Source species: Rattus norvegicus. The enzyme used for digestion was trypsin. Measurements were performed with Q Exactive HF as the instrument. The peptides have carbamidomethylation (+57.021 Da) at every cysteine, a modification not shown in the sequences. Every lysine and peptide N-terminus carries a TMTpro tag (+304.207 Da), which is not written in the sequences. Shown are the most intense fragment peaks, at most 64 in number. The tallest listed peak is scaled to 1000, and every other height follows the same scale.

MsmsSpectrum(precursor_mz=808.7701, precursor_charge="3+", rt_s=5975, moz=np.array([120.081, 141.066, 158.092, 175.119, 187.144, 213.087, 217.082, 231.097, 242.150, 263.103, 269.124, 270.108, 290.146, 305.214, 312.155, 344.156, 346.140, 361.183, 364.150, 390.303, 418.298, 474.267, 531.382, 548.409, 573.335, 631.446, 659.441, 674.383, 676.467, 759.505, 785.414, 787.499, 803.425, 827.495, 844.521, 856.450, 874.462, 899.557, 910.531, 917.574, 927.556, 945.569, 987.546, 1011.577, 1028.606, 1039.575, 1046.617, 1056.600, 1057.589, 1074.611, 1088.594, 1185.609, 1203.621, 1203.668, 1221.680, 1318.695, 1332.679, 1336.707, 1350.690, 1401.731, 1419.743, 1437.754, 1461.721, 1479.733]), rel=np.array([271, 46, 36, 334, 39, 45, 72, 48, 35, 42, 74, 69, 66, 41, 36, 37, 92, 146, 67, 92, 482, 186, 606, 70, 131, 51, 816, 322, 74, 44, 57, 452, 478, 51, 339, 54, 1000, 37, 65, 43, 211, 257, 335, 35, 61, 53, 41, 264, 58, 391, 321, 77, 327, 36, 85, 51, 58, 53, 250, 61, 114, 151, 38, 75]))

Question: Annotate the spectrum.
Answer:
  175.12 y1
  290.15 y2
  361.18 y3
  474.27 y4
  573.34 y5
  674.38 y6
  803.43 y7
  874.46 y8
  987.55 y9
  1088.59 y10
  1203.62 y11
  1350.69 y12
  1479.73 y13
  418.30 b1
  531.38 b2
  659.44 b3
  787.50 b4
  844.52 b5
  945.57 b6
  1074.61 b7
  1221.68 b8
  1336.71 b9
  1437.75 b10
  158.09 y1-NH3
  344.16 y3-NH3
  785.41 y7-H2O
  856.45 y8-H2O
  1185.61 y11-H2O
  1332.68 y12-H2O
  1461.72 y13-H2O
  827.50 b5-NH3
  927.56 b6-H2O
  1056.60 b7-H2O
  1057.59 b7-NH3
  1203.67 b8-H2O
  1318.70 b9-H2O
  1419.74 b10-H2O
  390.30 a1
  631.45 a3
  759.51 a4
  917.57 a6
  1046.62 a7
  213.09 int. TE-H2O
  217.08 int. DT
  231.10 int. TE
  242.15 int. LQ
  263.10 int. FD
  346.14 int. FDT-H2O
  364.15 int. FDT
  120.08 imm(F)
  305.21 cleaved tag

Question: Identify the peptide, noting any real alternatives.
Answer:
* ILQQGTEFDTLAETVLADR (99%)

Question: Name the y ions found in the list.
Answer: y1, y2, y3, y4, y5, y6, y7, y8, y9, y10, y11, y12 and y13.

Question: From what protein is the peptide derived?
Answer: Neurofibromin (Nf1, P97526), residues 1188 to 1206.

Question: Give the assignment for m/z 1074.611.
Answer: m/z 1074.611: b7, the first 7 residues (ILQQGTE), charge 1+.

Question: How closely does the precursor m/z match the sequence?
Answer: The deviation from the calculated m/z of 808.7696 is +0.7 ppm.